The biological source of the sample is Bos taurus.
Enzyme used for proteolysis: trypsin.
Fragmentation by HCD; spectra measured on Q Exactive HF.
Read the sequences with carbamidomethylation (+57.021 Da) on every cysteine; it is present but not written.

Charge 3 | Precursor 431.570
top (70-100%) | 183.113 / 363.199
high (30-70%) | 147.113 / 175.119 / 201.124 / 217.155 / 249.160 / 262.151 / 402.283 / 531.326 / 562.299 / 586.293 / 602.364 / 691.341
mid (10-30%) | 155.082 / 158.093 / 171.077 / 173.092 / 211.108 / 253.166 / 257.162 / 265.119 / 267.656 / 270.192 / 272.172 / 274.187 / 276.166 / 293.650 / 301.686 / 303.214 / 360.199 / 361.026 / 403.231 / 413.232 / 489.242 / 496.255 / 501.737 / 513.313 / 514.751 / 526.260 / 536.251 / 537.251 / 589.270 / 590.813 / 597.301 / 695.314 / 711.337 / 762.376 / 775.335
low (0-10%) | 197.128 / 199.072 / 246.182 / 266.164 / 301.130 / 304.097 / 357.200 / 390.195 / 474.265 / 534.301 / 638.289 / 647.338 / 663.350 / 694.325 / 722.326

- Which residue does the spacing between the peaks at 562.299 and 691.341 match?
  The two peaks differ by 129.042; this matches glutamate (E), residue mass 129.043.

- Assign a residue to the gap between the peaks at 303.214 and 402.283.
  They sit 99.069 apart, and that matches valine (V) (residue mass 99.068).

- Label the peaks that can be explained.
  y1: 147.113
y2: 303.214
y3: 402.283
y4: 531.326
y4(2+): 266.164
y5: 602.364
y5(2+): 301.686
b2: 270.192
b4: 562.299
b5: 691.341
b6: 762.376
y4-18: 513.313
y4-18(2+): 257.162
y6-18(2+): 357.200
b2-17: 253.166
a4: 534.301
a5: 663.350

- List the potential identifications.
  LRYEEAEVRK
Est. probability: 0.99
Not ruled out: none close

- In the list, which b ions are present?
  b2, b4, b5 and b6.